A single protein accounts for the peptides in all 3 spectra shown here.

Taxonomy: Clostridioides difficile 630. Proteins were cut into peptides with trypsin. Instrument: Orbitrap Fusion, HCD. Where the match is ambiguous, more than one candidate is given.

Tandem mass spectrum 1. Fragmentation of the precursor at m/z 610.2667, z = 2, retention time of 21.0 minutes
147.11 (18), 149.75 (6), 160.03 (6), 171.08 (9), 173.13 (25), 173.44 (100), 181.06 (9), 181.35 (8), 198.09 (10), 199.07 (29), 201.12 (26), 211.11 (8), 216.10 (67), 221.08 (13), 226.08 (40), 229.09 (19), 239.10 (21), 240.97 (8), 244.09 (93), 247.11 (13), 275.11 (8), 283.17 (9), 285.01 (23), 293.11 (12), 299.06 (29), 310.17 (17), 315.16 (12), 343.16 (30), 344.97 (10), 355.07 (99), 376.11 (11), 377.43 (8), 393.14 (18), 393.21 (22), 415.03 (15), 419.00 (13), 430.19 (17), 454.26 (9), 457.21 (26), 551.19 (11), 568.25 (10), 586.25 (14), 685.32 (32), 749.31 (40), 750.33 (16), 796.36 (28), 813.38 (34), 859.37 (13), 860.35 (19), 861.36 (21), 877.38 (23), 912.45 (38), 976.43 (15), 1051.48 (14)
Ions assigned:
- 147.11: y1
- 216.10: a2
- 226.08: b2-H2O
- 244.09: b2
- 310.17: y2
- 315.16: a3
- 343.16: b3
- 393.21: y3-CH4SO
- 430.19: y6-H2O++
- 457.21: y3
- 568.25: y4-H2O
- 586.25: y4
- 685.32: y5-CH4SO
- 749.31: y5
- 813.38: y6-CH4SO
- 859.37: y6-H2O
- 860.35: y6-NH3
- 861.36: y6-NH3 M+1
- 877.38: y6
- 912.45: y7-CH4SO
- 976.43: y7
Peptide: NEVQYEM[Oxidation]YK
Confidence: 0.99
Other possibilities: nothing close

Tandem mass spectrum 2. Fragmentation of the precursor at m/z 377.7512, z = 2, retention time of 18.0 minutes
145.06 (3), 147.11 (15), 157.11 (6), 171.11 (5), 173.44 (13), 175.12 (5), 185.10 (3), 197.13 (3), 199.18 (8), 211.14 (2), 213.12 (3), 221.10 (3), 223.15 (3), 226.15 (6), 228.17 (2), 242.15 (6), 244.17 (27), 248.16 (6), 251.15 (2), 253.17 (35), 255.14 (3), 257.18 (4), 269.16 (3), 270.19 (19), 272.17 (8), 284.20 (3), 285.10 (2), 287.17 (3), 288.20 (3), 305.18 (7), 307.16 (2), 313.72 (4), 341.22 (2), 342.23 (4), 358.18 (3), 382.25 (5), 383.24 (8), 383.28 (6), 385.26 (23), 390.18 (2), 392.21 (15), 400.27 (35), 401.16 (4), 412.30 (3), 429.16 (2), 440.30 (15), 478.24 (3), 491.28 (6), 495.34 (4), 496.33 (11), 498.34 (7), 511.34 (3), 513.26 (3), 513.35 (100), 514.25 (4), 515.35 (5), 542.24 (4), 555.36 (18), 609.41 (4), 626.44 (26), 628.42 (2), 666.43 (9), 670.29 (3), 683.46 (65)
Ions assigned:
- 147.11: y1
- 171.11: internal GL
- 226.15: y2-H2O
- 242.15: b3
- 244.17: y2
- 257.18: y4++
- 270.19: internal IR
- 284.20: internal GLI
- 313.72: y5++
- 342.23: y6++
- 382.25: y3-H2O
- 383.24: y3-NH3
- 383.28: internal LIR
- 400.27: y3
- 440.30: internal GLIR
- 495.34: y4-H2O
- 496.33: y4-NH3
- 511.34: b5
- 513.35: y4
- 609.41: y5-NH3
- 626.44: y5
- 666.43: y6-NH3
- 683.46: y6
Peptide: AGLIRPK
Confidence: 0.99
Other possibilities: nothing close

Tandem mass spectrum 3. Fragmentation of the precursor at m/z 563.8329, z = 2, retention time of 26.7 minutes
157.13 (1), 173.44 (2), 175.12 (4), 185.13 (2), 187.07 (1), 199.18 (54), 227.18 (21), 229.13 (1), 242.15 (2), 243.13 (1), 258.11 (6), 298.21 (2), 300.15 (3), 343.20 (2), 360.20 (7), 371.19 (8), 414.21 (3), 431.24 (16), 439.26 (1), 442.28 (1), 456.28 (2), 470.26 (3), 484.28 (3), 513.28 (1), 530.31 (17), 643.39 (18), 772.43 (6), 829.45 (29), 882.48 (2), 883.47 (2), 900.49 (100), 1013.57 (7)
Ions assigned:
- 157.13: internal IA-CO
- 175.12: y1
- 185.13: internal IA
- 187.07: internal GE
- 199.18: a2
- 227.18: b2
- 229.13: y2-NH3
- 242.15: internal IAG
- 243.13: internal EL
- 258.11: internal AGE
- 298.21: b3
- 300.15: internal GEL
- 360.20: y4
- 371.19: internal IAGE
- 414.21: y5-NH3
- 431.24: y5
- 456.28: a5
- 484.28: b5
- 513.28: y6-NH3
- 530.31: y6
- 643.39: y7
- 772.43: y8
- 829.45: y9
- 882.48: y10-H2O
- 900.49: y10
- 1013.57: y11
Peptide: IIAGELVAGGAR
Confidence: 0.99
Other possibilities: nothing close

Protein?
Ferredoxin/flavodoxin oxidoreductase,alpha subunit (CD630_01160, Q18CK8).

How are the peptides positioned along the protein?
NEVQYEMYK (236-244), AGLIRPK (276-282), IIAGELVAGGAR (348-359).

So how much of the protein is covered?
28 of its 359 residues (8%).